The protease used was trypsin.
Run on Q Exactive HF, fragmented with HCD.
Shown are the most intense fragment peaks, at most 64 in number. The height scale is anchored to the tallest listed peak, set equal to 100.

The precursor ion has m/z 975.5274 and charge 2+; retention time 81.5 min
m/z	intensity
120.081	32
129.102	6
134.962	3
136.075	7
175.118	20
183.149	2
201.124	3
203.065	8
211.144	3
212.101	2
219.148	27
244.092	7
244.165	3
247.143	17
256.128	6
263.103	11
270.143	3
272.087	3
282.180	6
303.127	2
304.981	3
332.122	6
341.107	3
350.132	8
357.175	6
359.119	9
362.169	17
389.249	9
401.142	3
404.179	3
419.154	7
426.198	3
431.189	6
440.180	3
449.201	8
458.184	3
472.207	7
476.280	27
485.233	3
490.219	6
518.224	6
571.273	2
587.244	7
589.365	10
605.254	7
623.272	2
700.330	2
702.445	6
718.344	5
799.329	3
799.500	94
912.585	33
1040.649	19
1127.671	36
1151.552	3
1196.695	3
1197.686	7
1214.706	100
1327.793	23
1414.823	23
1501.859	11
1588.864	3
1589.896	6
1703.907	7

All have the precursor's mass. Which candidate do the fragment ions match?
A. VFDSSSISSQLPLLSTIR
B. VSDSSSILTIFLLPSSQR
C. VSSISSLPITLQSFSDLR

A, that is, VFDSSSISSQLPLLSTIR. In terms of matched b and y ions, the counts are 18 for A, 1 for B and 1 for C.

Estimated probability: 99%
Labelled peaks:
  120.081 immonium F
  175.118 y1
  183.149 int LP-CO
  201.124 int SI
  203.065 int DS
  211.144 int LP
  219.148 a2
  247.143 b2
  263.103 int FD
  303.127 int SSQ
  332.122 int FDS-H2O
  350.132 int FDS
  362.169 b3
  389.249 y3
  431.189 b4-H2O
  449.201 b4
  476.280 y4
  518.224 b5-H2O
  589.365 y5
  605.254 b6-H2O
  702.445 y6
  718.344 b7-H2O
  799.500 y7
  912.585 y8
  1040.649 y9
  1127.671 y10
  1151.552 b11
  1196.695 y11-H2O
  1197.686 y11-NH3
  1214.706 y11
  1327.793 y12
  1414.823 y13
  1501.859 y14
  1703.907 y16